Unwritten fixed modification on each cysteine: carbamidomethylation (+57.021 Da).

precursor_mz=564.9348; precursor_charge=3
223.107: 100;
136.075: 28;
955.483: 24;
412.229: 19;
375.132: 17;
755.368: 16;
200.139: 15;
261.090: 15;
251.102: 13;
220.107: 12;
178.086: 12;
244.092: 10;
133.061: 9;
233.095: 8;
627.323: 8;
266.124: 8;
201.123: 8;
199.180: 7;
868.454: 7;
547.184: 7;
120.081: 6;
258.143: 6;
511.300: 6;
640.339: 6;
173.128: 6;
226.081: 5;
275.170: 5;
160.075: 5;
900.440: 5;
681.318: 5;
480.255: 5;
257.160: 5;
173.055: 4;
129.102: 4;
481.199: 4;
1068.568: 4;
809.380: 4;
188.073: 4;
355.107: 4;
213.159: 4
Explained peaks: y2 +QK (275.170), y3 +H (412.229), y4 +V (511.300), y5 +E (640.339), y6 +D (755.368), y7 +I (868.454), y8 +S (955.483), y9 +I (1068.568), b2 +SY (251.102), y1-18 (129.102), y2-18 (257.160), y2-17 (258.143), b2-18 (233.095), a2 (223.107), int. IS-28 (173.128), int. IS (201.123), int. EN-18 (226.081), int. EN (244.092), int. ME (261.090), int. HQ (266.124), int. MEN (375.132), immonium Y (136.075)
Rank 1: SYMENISIDEVHQK [99%]
Modifications: none
Elemental formula: C72H113N19O26S
Mass error: +0.1 ppm
Explained intensity: 73%
Backbone bonds with an ion: 9 of 13
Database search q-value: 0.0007
Protein: Uncharacterized protein (PF3D7_0704300, A0A143ZVW7)
Protein's organism: Plasmodium falciparum
Precursor neutral mass: 1691.783 Da

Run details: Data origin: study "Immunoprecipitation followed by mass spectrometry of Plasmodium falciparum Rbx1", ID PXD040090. Taxon: Plasmodium falciparum 3D7. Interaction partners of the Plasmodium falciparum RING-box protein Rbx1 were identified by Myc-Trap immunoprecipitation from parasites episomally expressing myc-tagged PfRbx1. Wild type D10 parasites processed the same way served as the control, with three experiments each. Sample conditions: genotype: episomal PfRbx1-myc expression; treatment: Myc-Trap immunoprecipitation; extract: anti-Myc immunoprecipitate eluate. Enzyme: trypsin. Instrument and fragmentation method: Q Exactive HF, HCD.